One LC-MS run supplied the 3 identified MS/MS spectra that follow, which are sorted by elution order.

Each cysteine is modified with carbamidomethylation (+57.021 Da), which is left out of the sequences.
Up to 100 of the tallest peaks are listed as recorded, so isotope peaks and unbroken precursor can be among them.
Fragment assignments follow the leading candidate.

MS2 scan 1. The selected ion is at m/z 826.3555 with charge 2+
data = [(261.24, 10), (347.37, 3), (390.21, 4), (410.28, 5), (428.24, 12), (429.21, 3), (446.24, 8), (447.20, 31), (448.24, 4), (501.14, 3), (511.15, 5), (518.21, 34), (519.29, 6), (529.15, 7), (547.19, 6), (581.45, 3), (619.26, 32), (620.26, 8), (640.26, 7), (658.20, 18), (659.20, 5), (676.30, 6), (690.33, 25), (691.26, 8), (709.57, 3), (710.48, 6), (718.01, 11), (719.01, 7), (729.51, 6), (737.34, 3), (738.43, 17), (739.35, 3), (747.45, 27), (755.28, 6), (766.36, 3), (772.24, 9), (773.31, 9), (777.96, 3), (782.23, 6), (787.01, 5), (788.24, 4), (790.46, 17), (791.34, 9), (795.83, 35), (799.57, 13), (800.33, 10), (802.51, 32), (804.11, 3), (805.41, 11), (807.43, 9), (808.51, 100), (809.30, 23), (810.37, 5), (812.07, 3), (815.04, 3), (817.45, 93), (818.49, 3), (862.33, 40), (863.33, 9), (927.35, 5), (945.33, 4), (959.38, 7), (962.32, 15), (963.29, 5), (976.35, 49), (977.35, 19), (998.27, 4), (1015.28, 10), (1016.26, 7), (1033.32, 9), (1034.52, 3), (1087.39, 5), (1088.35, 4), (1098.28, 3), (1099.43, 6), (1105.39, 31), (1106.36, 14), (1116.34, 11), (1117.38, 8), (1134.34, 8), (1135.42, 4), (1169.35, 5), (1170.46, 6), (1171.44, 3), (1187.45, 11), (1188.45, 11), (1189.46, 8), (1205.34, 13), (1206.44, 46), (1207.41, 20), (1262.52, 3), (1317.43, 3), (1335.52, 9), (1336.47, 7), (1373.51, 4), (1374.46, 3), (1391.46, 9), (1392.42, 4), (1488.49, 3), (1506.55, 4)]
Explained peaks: 261.24 -> y(2); 390.21 -> y(3); 428.24 -> b(5)-H2O; 446.24 -> b(5); 447.20 -> y(4); 448.24 -> y(4) 13C; 501.14 -> y(5)-NH3; 518.21 -> y(5); 529.15 -> b(6)-H2O; 547.19 -> b(6); 619.26 -> y(6); 620.26 -> y(6) 13C; 658.20 -> b(7)-H2O; 659.20 -> b(7)-H2O 13C; 676.30 -> b(7); 690.33 -> y(7); 691.26 -> y(7) 13C; 738.43 -> y(15)-H2O^2+; 747.45 -> y(15)^2+; 772.24 -> b(8)-H2O; 805.41 -> y(8); 817.45 -> p-H2O^2+; 862.33 -> y(9); 863.33 -> y(9) 13C; 945.33 -> b(10)-NH3; 959.38 -> y(10)-NH3; 962.32 -> b(10); 963.29 -> b(10) 13C; 976.35 -> y(10); 977.35 -> y(10) 13C; 1015.28 -> b(11)-H2O; 1033.32 -> b(11); 1087.39 -> y(11)-H2O; 1105.39 -> y(11); 1106.36 -> y(11) 13C; 1116.34 -> b(12)-H2O; 1134.34 -> b(12); 1135.42 -> b(12) 13C; 1187.45 -> b(13)-H2O; 1205.34 -> b(13); 1206.44 -> y(12); 1207.41 -> y(12) 13C; 1262.52 -> b(14); 1317.43 -> y(13)-H2O; 1335.52 -> y(13); 1336.47 -> y(13) 13C; 1373.51 -> b(15)-H2O; 1391.46 -> b(15); 1392.42 -> b(15) 13C; 1488.49 -> b(16)-NH3
Candidates, best first:
1. ASGTETENGDATAGENK	99%
Cleavages seen: 13 of 16; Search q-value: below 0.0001; Organism: Magallana gigas; Order not fixed by the main ion series: A1-S2, G3-T4, N16-K17

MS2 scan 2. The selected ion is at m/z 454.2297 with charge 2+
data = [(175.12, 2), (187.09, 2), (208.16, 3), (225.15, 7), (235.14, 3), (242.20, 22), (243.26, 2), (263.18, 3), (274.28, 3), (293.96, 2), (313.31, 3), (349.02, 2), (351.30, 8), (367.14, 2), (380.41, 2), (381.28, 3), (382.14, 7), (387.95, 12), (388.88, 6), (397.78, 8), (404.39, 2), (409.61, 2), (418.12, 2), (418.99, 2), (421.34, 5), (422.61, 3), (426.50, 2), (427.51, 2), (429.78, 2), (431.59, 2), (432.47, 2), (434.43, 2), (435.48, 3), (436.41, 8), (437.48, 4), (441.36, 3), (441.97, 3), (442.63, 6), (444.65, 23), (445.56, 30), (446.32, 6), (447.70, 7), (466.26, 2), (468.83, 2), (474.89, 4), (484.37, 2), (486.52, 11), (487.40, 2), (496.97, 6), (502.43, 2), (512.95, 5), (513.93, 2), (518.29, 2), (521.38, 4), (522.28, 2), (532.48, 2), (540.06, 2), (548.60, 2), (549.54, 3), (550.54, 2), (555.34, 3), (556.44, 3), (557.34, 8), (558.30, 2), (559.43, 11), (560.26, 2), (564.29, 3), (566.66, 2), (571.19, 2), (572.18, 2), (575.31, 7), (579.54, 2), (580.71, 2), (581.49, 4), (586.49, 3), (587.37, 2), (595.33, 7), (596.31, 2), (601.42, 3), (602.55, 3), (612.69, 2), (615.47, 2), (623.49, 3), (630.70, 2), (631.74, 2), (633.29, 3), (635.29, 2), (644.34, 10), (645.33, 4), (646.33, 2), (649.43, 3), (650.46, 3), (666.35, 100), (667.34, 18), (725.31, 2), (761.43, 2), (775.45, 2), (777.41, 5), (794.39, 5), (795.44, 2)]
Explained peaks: 225.15 -> b(2)-NH3; 242.20 -> b(2); 313.31 -> b(3); 351.30 -> y(3); 445.56 -> p-H2O^2+; 557.34 -> b(5); 558.30 -> b(5) 13C; 595.33 -> y(5); 596.31 -> y(5) 13C; 666.35 -> y(6); 667.34 -> y(6) 13C; 777.41 -> y(7)-NH3; 794.39 -> y(7); 795.44 -> y(7) 13C
Candidates, best first:
1. IQAEDFGK	99%
Cleavages seen: 4 of 7; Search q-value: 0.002; Order not fixed by the main ion series: E4-D5, F6-K8

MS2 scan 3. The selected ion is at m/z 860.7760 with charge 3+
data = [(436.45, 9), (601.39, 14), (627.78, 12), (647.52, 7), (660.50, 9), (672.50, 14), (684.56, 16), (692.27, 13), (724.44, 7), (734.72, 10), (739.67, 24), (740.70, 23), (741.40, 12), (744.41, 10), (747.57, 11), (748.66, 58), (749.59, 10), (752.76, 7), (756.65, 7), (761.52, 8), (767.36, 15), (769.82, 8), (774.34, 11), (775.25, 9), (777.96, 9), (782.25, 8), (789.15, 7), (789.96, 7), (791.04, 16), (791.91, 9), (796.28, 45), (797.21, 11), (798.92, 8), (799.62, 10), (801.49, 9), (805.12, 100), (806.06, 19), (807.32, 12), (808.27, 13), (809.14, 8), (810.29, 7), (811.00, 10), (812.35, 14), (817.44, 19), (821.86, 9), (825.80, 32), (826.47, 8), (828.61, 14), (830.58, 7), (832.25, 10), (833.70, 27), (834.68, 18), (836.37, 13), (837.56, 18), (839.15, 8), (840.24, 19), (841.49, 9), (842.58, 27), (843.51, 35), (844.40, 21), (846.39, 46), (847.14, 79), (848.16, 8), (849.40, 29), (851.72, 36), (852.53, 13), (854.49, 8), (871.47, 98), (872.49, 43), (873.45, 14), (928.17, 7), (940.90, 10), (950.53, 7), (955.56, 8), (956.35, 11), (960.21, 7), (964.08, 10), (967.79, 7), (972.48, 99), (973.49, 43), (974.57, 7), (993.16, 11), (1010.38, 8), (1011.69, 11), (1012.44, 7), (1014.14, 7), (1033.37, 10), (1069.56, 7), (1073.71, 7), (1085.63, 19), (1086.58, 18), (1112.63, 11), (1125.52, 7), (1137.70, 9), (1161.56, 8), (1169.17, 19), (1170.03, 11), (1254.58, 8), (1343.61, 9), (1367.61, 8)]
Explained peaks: 660.50 -> y(6); 692.27 -> b(13)^2+; 748.66 -> b(14)^2+; 756.65 -> y(14)^2+; 767.36 -> b(7)-NH3; 774.34 -> y(7); 805.12 -> b(15)^2+; 846.39 -> b(16)-H2O^2+; 854.49 -> y(8)-NH3; 871.47 -> y(8); 872.49 -> y(8) 13C; 955.56 -> y(9)-NH3; 956.35 -> y(18)^2+; 972.48 -> y(9); 973.49 -> y(9) 13C; 1011.69 -> b(19)^2+; 1069.56 -> b(10); 1085.63 -> y(10); 1169.17 -> b(22)^2+
Candidates, best first:
1. KIPDESNTPSAIELITPNTSNNPK	99%
Cleavages seen: 10 of 23; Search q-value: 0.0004; Order not fixed by the main ion series: K1-S6, N7-S10, A11-E13, S20-N22, P23-K24

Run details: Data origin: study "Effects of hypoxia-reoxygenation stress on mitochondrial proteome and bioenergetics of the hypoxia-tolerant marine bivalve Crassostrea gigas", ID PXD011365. Sample from Magallana gigas. The sample: material: gill mitochondria; extract: phosphoprotein-enriched mitochondrial proteins. Peptides were produced with trypsin as the protease. Fragmentation: CID. Expect fragment mass errors of up to 0.5 m/z.